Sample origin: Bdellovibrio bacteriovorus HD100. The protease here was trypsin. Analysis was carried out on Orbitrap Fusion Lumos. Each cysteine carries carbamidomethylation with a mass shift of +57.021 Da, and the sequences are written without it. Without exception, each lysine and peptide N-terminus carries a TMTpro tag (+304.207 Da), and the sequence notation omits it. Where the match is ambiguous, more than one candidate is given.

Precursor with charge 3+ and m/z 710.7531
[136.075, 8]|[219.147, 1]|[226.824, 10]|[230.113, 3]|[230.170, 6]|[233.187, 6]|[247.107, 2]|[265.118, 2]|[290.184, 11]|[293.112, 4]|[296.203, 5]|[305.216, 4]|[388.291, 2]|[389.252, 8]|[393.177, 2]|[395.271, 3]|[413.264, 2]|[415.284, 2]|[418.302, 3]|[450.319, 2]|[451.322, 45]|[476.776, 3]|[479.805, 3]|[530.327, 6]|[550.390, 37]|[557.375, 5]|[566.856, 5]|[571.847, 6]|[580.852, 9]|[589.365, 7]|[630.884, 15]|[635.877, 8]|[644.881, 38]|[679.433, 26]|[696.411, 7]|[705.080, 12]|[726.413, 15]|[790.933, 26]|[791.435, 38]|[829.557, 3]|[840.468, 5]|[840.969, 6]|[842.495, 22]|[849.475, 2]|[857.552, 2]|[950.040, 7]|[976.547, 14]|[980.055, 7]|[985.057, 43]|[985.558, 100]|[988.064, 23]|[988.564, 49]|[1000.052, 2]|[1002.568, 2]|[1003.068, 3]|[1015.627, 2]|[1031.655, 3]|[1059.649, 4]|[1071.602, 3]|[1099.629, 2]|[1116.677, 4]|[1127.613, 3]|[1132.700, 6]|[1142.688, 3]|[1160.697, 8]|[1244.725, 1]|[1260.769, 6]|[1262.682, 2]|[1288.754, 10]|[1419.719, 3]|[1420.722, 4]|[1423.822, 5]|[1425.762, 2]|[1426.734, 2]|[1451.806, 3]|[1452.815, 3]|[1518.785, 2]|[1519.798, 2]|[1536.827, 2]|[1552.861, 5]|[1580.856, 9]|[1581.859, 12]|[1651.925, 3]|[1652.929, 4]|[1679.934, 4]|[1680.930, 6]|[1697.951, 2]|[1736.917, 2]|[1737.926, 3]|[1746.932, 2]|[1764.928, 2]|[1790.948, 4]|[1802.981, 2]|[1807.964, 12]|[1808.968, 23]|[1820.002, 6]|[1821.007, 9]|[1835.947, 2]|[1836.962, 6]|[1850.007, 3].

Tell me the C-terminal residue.
Lysine (K)

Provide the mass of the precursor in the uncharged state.
2129.237 Da, where the mass equals 3 times (m/z − 1.00728).

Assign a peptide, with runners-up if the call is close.
LRPSVTTTQYEVK
Probability correct: 99%
Next best: none

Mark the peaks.
| m/z | ion |
|---|---|
| 136.075 | immonium Y |
| 305.216 | intact tag |
| 393.177 | int(TQY) |
| 418.302 | b1 |
| 451.322 | y1 |
| 476.776 | y5-H2O^2 |
| 479.805 | b6^2 |
| 530.327 | b7^2 |
| 550.390 | y2 |
| 557.375 | b2-NH3 |
| 571.847 | b8-H2O^2 |
| 580.852 | b8^2 |
| 635.877 | b9-H2O^2 |
| 644.881 | b9^2 |
| 679.433 | y3 |
| 705.080 | p-NH3^3 |
| 726.413 | b10^2 |
| 790.933 | b11^2 |
| 791.435 | b11^2+i |
| 829.557 | a5 |
| 840.468 | b12^2 |
| 840.969 | b12^2+i |
| 842.495 | y4 |
| 857.552 | b5 |
| 1031.655 | a7 |
| 1059.649 | b7 |
| 1071.602 | y6 |
| 1132.700 | a8 |
| 1142.688 | b8-H2O |
| 1160.697 | b8 |
| 1288.754 | b9 |
| 1423.822 | a10 |
| 1451.806 | b10 |
| 1452.815 | b10+i |
| 1552.861 | a11 |
| 1580.856 | b11 |
| 1581.859 | b11+i |
| 1651.925 | a12 |
| 1652.929 | a12+i |
| 1679.934 | b12 |
| 1680.930 | b12+i |